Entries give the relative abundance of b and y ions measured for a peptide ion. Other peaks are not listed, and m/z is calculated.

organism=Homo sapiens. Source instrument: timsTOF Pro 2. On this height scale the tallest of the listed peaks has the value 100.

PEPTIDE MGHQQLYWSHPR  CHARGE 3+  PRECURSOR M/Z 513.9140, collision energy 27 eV
-----
(272.172 37) (y2)
(326.128 35) (b3)
(341.675 15) (y5 2+)
(409.231 37) (y3)
(423.206 44) (y6 2+)
(429.700 17) (b7 2+)
(454.187 41) (b4)
(496.263 100) (y4)
(522.740 25) (b8 2+)
(566.256 22) (b9 2+)
(582.245 24) (b5)
(607.807 26) (y9 2+)
(676.336 32) (y10 2+)
(682.342 50) (y5)
(695.329 37) (b6)
(704.847 30) (y11 2+)
(845.405 21) (y6)
(858.393 54) (b7)
(958.489 15) (y7)
(1044.472 7) (b8)
-----

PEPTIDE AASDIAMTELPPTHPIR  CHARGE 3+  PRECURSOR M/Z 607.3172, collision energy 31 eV
-----
(345.140 11) (b4)
(360.711 19) (y6 2+)
(385.256 15) (y3)
(409.238 34) (y7 2+)
(458.225 11) (b5)
(465.780 19) (y8 2+)
(522.315 13) (y4)
(529.262 10) (b6)
(530.301 12) (y9 2+)
(580.825 17) (y10 2+)
(623.362 3) (y5)
(646.345 11) (y11 2+)
(681.864 34) (y12 2+)
(718.348 16) (b14 2+)
(720.415 6) (y6)
(738.406 14) (y13 2+)
(761.350 9) (b8)
(795.919 11) (y14 2+)
(817.468 100) (y7)
(839.435 14) (y15 2+)
(930.552 3) (y8)
(1059.595 4) (y9)
(1160.642 3) (y10)
-----

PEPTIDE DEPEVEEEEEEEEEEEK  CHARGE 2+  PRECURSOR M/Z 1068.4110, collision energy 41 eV
-----
(342.130 21) (b3)
(405.198 64) (y3)
(471.172 79) (b4)
(534.241 100) (y4)
(570.241 28) (b5)
(663.283 74) (y5)
(699.283 23) (b6)
(792.326 68) (y6)
(828.326 64) (b7)
-----

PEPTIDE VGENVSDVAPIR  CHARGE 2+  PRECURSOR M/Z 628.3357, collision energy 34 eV
-----
(385.256 25) (y3)
(400.183 42) (b4)
(456.293 58) (y4)
(499.251 26) (b5)
(555.361 66) (y5)
(670.388 36) (y6)
(701.310 20) (b7)
(757.420 100) (y7)
(856.489 50) (y8)
(871.416 28) (b9)
(970.532 9) (y9)
(1099.574 21) (y10)
(1156.596 10) (y11)
-----

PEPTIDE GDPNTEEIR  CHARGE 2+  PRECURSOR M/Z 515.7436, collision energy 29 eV
-----
(288.203 45) (y2)
(384.151 29) (b4)
(417.246 42) (y3)
(485.199 12) (b5)
(546.288 46) (y4)
(647.336 100) (y5)
(761.379 91) (y6)
(858.432 49) (y7)
-----

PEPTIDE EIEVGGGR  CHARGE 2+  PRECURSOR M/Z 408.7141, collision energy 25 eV
-----
(232.140 9) (y2)
(243.134 7) (b2)
(289.162 5) (y3)
(346.183 54) (y4)
(372.177 7) (b3)
(445.252 35) (y5)
(471.245 4) (b4)
(574.294 100) (y6)
(687.378 5) (y7)
-----

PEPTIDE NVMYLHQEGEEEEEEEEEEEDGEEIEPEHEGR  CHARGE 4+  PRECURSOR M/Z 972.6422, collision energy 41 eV
-----
(345.159 89) (b3)
(362.672 100) (y6 2+)
(498.242 14) (y4)
(508.222 69) (b4)
(508.237 64) (b8 2+)
(548.257 61) (y9 2+)
(621.307 31) (b5)
(627.284 54) (y5)
(641.289 87) (y11 2+)
(698.802 87) (y12 2+)
(724.337 57) (y6)
(730.312 84) (b12 2+)
(794.833 56) (b13 2+)
(827.845 31) (y14 2+)
(853.380 47) (y7)
(859.354 60) (b14 2+)
(892.366 80) (y15 2+)
(923.875 61) (b15 2+)
(956.888 47) (y16 2+)
(966.464 57) (y8)
(988.397 14) (b16 2+)
(1021.409 74) (y17 2+)
(1052.918 63) (b17 2+)
(1085.930 61) (y18 2+)
(1095.506 34) (y9)
(1588.658 34) (b13)
-----

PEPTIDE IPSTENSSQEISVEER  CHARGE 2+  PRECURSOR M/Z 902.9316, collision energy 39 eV
-----
(304.162 71) (y2)
(433.204 75) (y3)
(528.266 60) (b5)
(619.305 100) (y5)
(732.389 52) (y6)
(861.431 32) (y7)
(944.432 44) (b9)
(989.490 41) (y8)
(1076.522 36) (y9)
(1163.554 44) (y10)
-----

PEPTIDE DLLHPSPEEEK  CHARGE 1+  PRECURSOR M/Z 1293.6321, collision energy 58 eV
-----
(405.198 36) (y3)
(479.261 43) (b4)
(534.241 20) (y4)
(576.314 25) (b5)
(631.293 60) (y5)
(663.346 33) (b6)
(718.325 20) (y6)
(815.378 100) (y7)
(889.441 18) (b8)
(952.437 9) (y8)
(1018.484 19) (b9)
(1147.527 42) (b10)
(1178.605 35) (y10)
-----